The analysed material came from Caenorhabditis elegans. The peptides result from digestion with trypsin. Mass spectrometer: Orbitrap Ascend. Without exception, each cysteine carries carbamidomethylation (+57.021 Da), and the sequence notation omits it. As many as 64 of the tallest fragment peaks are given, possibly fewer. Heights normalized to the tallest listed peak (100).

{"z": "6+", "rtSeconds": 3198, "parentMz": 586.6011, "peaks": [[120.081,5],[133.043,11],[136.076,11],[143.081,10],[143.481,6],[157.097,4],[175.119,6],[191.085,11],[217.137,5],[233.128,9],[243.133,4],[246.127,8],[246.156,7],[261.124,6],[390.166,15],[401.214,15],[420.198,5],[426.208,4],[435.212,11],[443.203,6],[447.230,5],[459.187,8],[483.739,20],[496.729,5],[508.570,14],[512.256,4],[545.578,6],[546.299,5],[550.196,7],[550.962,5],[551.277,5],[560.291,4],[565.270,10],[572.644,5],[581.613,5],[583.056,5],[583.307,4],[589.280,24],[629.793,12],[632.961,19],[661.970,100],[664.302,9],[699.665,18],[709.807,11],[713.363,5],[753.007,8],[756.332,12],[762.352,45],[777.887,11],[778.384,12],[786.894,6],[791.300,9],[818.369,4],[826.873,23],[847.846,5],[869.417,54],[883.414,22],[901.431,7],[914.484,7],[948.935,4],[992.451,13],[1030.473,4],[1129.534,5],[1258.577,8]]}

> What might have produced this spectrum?
M(+15.99)TDGHVVLPYECISMIEPHREAYEEHEAR, probability 99%

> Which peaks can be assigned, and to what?
imm C(cam)	133.043
imm Y	136.076
y1	175.119
int. PY-CO	233.128
int. IE	243.133
y2	246.156
int. PY	261.124
int. PYE	390.166
b8-H2O++	426.208
b8++	435.212
b9++	483.739
y12+++	508.570
y4	512.256
int. PYEC	550.196
b10++	565.270
y14+++	589.280
b11++	629.793
y15+++	632.961
y16+++	661.970
y17+++	699.665
b12++	709.807
y18+++	753.007
b7	756.332
y12++	762.352
y13++	826.873
b8	869.417
y14++	883.414
y15++	948.935
y16++	992.451
b10	1129.534
b11	1258.577

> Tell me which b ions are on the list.
b7, b8, b9, b10, b11 and b12.

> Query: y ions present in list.
y1, y2, y4, y12, y13, y14, y15, y16, y17 and y18.

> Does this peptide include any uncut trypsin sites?
Yes: after R20 (1 in all).